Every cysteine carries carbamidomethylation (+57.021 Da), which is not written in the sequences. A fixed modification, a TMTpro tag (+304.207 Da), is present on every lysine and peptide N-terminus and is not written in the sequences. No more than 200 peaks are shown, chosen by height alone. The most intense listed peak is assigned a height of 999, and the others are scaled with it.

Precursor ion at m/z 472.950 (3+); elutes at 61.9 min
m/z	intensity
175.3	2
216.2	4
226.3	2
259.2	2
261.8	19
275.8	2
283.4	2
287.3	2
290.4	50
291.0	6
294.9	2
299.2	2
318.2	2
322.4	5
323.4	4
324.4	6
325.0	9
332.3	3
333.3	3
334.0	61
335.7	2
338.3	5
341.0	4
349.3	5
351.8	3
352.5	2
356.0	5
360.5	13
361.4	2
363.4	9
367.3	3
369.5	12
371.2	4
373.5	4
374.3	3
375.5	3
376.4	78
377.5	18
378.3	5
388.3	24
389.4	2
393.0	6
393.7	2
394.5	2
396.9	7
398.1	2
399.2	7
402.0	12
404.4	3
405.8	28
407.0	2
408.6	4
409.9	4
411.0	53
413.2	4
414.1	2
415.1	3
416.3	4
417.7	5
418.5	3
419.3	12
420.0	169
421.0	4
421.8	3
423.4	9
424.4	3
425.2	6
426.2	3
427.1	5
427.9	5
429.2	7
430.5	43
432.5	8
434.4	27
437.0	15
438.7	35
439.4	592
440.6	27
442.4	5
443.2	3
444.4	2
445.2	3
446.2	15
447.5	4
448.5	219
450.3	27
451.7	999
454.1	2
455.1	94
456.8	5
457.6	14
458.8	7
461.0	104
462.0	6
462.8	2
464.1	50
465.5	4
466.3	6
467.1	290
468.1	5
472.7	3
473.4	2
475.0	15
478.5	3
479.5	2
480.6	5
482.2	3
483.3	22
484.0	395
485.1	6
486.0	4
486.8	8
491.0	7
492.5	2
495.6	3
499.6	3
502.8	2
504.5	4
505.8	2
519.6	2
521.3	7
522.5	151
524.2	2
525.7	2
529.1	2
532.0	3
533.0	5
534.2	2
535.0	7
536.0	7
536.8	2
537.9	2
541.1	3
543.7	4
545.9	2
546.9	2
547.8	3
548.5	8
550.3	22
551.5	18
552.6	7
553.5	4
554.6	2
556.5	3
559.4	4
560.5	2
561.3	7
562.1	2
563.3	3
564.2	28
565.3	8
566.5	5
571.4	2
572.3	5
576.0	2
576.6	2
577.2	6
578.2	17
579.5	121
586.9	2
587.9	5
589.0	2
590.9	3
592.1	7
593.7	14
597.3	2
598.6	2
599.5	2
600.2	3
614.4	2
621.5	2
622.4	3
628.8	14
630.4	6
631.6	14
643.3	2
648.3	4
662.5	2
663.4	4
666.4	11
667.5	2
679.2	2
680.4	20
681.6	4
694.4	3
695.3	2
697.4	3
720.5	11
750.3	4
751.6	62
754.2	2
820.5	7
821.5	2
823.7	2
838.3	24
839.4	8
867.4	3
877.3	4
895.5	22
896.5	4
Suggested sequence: FLDASGAK
Confidence: 0.99
Competing matches: none
Mods: only the fixed ones; Formula: C52[13C]14H107N11[15N]4O18; Backbone bonds with an ion: 5 of 7; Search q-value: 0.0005; Protein: eIF5-mimic protein 2 (BZW1, Q7L1Q6); Location: 53-60; Species: Homo sapiens
What each peak is:
- y(1), 451.7
- b(6)-H2O 2+, 439.4
- prec-H2O 3+, 467.1
- b(6) 2+, 448.5
- b(5) 2+, 420.0
- y(2), 522.5
- y(3), 579.5
- b(4) 2+, 376.4
- b(4), 751.6
- y(4) 2+, 334.0
- b(5)-H2O 2+, 411.0
- y(3) 2+, 290.4
- y(1)-NH3, 434.4
- b(6), 895.5
- b(3), 680.4
- b(3) M+1, 681.6
- b(6) M+1, 896.5

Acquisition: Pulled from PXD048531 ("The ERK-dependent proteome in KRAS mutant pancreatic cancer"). The sample under study is from Homo sapiens. The sample: material: cultured cells; health: pancreatic ductal adenocarcinoma (KRAS mutant); extract: total peptides (global proteome); multiplexed conditions: SCH772984 1 uM vs vehicle (DMSO), 1 h and 24 h; fraction: 15. Proteins were proteolysed with trypsin. Measured on Orbitrap Fusion Lumos (CID). Low-resolution MS/MS; allow 0.5 m/z on fragment masses.